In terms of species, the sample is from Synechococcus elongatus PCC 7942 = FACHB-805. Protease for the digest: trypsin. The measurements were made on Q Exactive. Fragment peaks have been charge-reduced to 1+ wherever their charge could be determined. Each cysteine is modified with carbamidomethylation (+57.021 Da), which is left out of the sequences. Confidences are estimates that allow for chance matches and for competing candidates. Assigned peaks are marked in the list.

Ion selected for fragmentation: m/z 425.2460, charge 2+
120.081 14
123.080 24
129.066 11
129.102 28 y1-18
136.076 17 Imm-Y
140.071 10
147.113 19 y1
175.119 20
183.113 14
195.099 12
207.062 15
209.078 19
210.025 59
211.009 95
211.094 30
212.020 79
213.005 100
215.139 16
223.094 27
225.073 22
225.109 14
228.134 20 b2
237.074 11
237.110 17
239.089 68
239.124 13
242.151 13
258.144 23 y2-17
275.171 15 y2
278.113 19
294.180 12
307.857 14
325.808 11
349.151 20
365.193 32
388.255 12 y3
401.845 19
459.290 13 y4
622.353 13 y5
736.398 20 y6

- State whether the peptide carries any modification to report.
  No, nothing to report.

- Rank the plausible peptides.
  INYAIQK - 0.99

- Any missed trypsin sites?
  None present.

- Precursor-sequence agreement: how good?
  The expected m/z is 425.2451, making the error +2.2 ppm.

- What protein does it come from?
  Circadian clock oscillator protein KaiC (kaiC, Q79PF4), residues 130 to 136.

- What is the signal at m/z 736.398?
  The peak at m/z 736.398 is the ion y6, which here means the last 6 residues (NYAIQK), charge 1+.